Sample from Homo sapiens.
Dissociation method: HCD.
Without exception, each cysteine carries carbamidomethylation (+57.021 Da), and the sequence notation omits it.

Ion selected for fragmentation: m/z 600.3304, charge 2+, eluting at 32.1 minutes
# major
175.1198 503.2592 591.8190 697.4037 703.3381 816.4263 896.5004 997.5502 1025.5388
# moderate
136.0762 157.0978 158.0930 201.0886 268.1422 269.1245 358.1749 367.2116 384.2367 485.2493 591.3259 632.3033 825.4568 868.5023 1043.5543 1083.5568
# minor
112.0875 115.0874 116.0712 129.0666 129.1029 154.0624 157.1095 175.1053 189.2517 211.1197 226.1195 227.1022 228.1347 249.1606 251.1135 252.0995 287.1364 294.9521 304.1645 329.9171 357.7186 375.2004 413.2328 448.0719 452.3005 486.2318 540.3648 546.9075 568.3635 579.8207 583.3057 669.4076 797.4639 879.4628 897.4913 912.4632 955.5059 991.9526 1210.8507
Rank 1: RARLAEQAER
ID confidence: 0.90
Modifications: none | Theoretical neutral mass: 1198.6531 Da | Mass error: -5.7 ppm | Share of listed intensity explained: 73% | Bond coverage: 8 of 9 | Precursor neutral mass: 1198.646 Da
Matched peaks: 175.1198 [y1]; 816.4263 [y7]; 697.4037 [b6]; 703.3381 [y6]; 1025.5388 [b9]; 591.8190 [precursor-NH3^2]; 503.2592 [y4]; 997.5502 [a9]; 896.5004 [b8]; 825.4568 [b7]; 158.0930 [y1-NH3]; 1043.5543 [y9]; 632.3033 [y5]; 591.3259 [precursor-H2O^2]; 201.0886 [AE internal]; 358.1749 [y3-NH3]; 485.2493 [y4-H2O]; 413.2328 [b7^2]; 955.5059 [y8-NH3]; 211.1197 [b2-NH3]; 287.1364 [y2-NH3]; 568.3635 [b5]; 375.2004 [y3]; 112.0875 [imm(R-NH3)]; 879.4628 [b8-NH3]; 486.2318 [y4-NH3]; 157.1095 [y1-H2O]; 304.1645 [y2]